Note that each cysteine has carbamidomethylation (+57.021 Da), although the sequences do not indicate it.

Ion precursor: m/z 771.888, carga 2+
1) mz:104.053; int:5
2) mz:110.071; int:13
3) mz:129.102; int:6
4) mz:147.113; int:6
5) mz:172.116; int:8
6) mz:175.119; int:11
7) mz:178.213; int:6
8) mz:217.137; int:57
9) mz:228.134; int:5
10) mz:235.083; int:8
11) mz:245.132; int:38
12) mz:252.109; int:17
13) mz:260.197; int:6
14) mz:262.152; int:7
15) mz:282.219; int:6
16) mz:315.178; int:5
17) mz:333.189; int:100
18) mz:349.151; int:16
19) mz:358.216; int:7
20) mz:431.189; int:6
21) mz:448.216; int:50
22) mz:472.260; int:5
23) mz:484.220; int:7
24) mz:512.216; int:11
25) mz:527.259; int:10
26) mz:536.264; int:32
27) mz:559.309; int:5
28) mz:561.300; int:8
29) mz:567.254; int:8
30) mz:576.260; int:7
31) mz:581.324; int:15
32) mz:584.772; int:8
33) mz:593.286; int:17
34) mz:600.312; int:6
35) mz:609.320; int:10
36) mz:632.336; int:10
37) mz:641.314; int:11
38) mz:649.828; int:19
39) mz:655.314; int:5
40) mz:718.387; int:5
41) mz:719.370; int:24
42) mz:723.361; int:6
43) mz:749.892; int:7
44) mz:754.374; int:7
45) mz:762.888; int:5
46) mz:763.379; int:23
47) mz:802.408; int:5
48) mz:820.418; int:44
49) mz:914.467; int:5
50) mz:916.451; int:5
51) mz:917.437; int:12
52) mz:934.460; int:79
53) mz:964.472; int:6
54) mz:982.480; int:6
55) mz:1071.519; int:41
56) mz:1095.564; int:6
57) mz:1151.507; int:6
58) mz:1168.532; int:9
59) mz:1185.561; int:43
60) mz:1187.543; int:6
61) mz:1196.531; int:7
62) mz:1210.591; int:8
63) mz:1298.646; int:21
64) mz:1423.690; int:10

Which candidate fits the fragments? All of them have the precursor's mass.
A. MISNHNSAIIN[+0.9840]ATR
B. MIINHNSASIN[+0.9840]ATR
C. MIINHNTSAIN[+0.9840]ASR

C

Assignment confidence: high
Identified fragments:
ion	m/z
y3	333.19
y9	934.46
a2	217.14
y4	448.22
y8	820.42
y11	1185.56
y10	1071.52
b2	245.13
y10^2	536.26
y7	719.37
prec-NH3^2	763.38
y12	1298.65
y12^2	649.83
y11^2	593.29
internal NH	252.11
a5	581.32
immonium H	110.07
y9-NH3	917.44
b12^2	641.31
y1	175.12
y6	632.34
y10-H2O^2	527.26
b5	609.32
y11-NH3	1168.53
y5	561.30
y11-NH3^2	584.77
b11	1210.59
b3	358.22
y2	262.15
b6	723.36
b10	1095.56
b9-H2O	964.47
y4-NH3	431.19
b9	982.48
y8-H2O	802.41
internal IN	228.13
b4	472.26
prec-H2O^2	762.89
y9-H2O	916.45
immonium M	104.05
y3-H2O	315.18